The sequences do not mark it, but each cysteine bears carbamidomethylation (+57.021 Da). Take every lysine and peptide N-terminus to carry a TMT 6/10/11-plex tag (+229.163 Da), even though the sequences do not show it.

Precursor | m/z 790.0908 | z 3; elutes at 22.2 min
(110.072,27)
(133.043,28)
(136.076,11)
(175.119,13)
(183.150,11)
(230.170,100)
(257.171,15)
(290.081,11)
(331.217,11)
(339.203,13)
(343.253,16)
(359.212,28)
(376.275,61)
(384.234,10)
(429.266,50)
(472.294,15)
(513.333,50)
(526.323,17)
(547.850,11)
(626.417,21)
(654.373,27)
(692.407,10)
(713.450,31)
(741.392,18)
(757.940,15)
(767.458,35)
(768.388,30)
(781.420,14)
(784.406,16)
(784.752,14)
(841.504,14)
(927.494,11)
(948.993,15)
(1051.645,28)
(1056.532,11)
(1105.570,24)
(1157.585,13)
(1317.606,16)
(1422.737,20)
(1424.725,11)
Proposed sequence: AQPQLCETCPLQSLHK
Conf.: very high
Chemical formula: C96[13C]8H172N26[15N]2O30S2; Calculated monoisotopic mass: 2367.2445 Da; Precursor error: +2.6 ppm; Explained intensity: 68%; Backbone bonds with an ion: 13 of 15; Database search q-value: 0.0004; Protein: TBC1 domain family member 1 (TBC1D1, A0A8V0YRV2); Precursor neutral mass: 2367.251 Da; Residues whose order the peaks leave open: A1-Q2, P10-L11
Assignments: 230.17 = whole tag, 376.28 = y1, 429.27 = b2, 513.33 = y2, 767.46 = b5, 713.45 = y4, 133.04 = imm(C(cam)), 1051.65 = y7, 110.07 = imm(H), 654.37 = b4, 626.42 = y3, 526.32 = b3, 784.41 = parent-17(3+), 1317.61 = b9, 257.17 = y2(2+), 841.50 = y5, 1157.59 = b8, 339.20 = internal-PQL, 1424.73 = y10-17, 290.08 = internal-CE, 1056.53 = b7, 927.49 = b6

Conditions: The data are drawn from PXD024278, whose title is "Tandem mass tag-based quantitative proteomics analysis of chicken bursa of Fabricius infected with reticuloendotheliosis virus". Species sampled: Gallus gallus. Sample conditions: strain: specific-pathogen-free chicken; material: bursa of Fabricius; fraction: 5. The proteins underwent trypsin digestion. Recorded with HCD fragmentation (instrument: Q Exactive Plus).